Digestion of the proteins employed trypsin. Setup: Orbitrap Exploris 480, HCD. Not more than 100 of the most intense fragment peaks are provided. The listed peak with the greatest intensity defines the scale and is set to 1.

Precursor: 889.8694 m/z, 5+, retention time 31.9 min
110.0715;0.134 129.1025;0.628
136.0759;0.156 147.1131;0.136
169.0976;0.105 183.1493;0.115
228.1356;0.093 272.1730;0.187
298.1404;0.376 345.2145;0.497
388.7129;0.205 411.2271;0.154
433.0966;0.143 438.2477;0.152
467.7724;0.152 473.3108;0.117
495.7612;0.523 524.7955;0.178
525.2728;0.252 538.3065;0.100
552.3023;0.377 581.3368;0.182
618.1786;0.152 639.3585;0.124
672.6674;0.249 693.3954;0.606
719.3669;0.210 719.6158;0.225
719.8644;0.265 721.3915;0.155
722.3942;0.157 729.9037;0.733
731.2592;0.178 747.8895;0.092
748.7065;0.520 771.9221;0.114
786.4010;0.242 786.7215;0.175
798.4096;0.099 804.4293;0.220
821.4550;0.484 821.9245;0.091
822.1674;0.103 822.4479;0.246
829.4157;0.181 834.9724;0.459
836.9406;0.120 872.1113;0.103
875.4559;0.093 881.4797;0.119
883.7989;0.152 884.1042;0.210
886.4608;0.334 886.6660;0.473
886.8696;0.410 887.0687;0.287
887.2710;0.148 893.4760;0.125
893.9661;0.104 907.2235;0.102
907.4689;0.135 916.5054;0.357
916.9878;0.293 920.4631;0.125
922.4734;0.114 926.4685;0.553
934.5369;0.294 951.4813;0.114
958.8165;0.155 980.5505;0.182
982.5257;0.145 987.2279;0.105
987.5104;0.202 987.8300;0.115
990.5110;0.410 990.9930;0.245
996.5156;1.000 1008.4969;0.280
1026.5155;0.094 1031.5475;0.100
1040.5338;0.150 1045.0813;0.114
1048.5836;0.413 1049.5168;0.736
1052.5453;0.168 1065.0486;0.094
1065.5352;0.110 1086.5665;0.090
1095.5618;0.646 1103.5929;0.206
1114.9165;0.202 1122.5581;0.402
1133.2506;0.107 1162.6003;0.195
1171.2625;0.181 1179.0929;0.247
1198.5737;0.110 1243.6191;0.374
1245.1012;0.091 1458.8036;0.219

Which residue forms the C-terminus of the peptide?
It is lysine (K).

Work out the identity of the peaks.
147.1131 y1, 345.2145 y3, 473.3108 y4, 693.3954 y6, 821.4550 y7, 411.2271 y7++, 934.5369 y8, 467.7724 y8++, 1048.5836 y9, 524.7955 y9++, 581.3368 y10++, 1458.8036 y13, 729.9037 y13++, 834.9724 y15++, 916.5054 y16++, 980.5505 y17++, 1045.0813 y18++, 1114.9165 y29+++, 639.3585 b7, 388.7129 b8++, 438.2477 b9++, 990.5110 b10, 495.7612 b10++, 1103.5929 b11, 552.3023 b11++, 722.3942 b14++, 771.9221 b15++, 893.4760 b17++, 1008.4969 b19++, 672.6674 b19+++, 1065.0486 b20++, 1122.5581 b21++, 748.7065 b21+++, 1179.0929 b22++, 786.4010 b22+++, 1243.6191 b23++, 829.4157 b23+++, 872.1113 b24+++, 926.4685 b25+++, 958.8165 b26+++, 996.5156 b27+++, 1052.5453 b29+++, 1095.5618 b30+++, 1133.2506 b31+++, 1171.2625 b32+++, 129.1025 y1-H2O, 804.4293 y7-NH3, 1031.5475 y9-NH3, 721.3915 y13-NH3++, 1086.5665 b11-NH3, 886.4608 parent-NH3^5, 169.0976 internal PA, 228.1356 internal VQ, 298.1404 internal PAE, 525.2728 internal PAEIN, 110.0715 imm(H), 136.0759 imm(Y), 886.6660 parent-NH3^5 isotope, 886.8696 parent-NH3^5 2nd isotope, 887.0687 parent-NH3^5 3rd isotope

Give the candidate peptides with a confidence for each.
  TGRPGAVHVDLPKDVQDDDLDLEKYPIPAEINLQGYKPTK 0.99

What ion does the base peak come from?
m/z 996.5156 = b27+++; the first 27 residues (TGRPGAVHVDLPKDVQDDDLDLEKYPI), charge 3+.

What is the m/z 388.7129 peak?
It is b8++ at m/z 388.7129: the first 8 residues (TGRPGAVH), charge 2+.

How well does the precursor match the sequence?
The calculated m/z is 889.8656, so the error is +4.3 ppm.